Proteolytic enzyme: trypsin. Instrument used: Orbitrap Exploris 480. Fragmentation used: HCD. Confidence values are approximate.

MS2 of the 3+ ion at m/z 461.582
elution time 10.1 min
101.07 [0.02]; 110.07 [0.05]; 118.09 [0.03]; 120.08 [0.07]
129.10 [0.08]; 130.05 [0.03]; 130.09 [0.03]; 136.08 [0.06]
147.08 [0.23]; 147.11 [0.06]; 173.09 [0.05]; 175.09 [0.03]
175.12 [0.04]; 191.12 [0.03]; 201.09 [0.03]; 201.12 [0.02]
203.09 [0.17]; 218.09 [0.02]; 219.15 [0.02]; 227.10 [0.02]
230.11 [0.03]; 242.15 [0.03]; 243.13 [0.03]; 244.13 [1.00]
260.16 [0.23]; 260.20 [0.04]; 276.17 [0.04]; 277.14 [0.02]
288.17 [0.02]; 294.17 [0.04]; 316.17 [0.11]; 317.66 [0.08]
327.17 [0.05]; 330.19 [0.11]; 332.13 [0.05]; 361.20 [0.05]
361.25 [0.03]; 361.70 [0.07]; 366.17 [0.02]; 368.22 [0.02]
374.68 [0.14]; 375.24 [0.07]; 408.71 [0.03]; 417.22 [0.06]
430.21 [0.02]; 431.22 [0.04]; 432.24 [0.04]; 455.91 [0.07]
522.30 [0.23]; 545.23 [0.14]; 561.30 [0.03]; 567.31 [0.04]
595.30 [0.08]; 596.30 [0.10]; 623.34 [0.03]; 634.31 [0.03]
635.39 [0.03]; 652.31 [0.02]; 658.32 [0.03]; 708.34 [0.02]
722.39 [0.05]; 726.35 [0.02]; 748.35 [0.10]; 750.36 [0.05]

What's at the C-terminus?
It is arginine (R).

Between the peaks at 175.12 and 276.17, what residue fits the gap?
Here the gap is 101.05, a match for threonine (T) with its residue mass of 101.05.

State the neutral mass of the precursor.
(m/z − 1.00728) × 3 = 1381.724 Da.

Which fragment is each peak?
522.30: y4; 374.68: b6++; 748.35: b6; 596.30: b10-NH3++; 317.66: b5++; 375.24: y3; 455.91: precursor-NH3+++; 120.08: immonium F; 110.07: immonium H; 175.12: y1; 294.17: b2; 431.22: b7++; 276.17: y2; 635.39: y5; 634.31: b5; 623.34: y10++; 366.17: b6-NH3++; 277.14: b2-NH3; 101.07: immonium Q

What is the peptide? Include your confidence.
HRPQDNIFVTR [99%]